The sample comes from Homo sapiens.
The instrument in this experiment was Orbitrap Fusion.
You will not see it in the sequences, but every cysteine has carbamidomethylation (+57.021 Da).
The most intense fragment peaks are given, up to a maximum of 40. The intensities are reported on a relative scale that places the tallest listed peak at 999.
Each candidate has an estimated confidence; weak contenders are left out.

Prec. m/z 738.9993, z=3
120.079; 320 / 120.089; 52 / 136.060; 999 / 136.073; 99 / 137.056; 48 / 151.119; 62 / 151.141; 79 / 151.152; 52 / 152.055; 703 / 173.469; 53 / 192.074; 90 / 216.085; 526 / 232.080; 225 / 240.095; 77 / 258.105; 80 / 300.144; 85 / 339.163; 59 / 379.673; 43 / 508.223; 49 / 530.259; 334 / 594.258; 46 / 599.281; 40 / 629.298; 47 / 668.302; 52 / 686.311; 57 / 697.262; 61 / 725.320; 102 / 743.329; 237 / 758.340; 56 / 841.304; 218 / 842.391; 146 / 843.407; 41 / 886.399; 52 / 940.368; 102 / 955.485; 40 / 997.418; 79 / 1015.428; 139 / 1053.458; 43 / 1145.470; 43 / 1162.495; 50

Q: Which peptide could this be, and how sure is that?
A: QQVSWEQEFLVGSS(+79.97)PGGSGR, probability 0.98

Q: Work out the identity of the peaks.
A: 530.259 -> y6, 697.262 -> y7, 841.304 -> y9, 940.368 -> y10, 1053.458 -> y11, 629.298 -> b5, 758.340 -> b6, 886.399 -> b7, 1015.428 -> b8, 1162.495 -> b9, 599.281 -> y7-H3PO4, 300.144 -> y7-H3PO4^2, 686.311 -> y8-H3PO4, 743.329 -> y9-H3PO4, 842.391 -> y10-H3PO4, 955.485 -> y11-H3PO4, 240.095 -> b2-NH3, 339.163 -> b3-NH3, 997.418 -> b8-H2O, 1145.470 -> b9-NH3, 258.105 -> int EQ, 120.079 -> imm. F, 843.407 -> y10-H3PO4 isotope

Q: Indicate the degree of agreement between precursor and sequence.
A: Using the theoretical m/z of 738.9987, one obtains an error of +0.8 ppm.

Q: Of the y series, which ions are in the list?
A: y6, y7, y9, y10 and y11.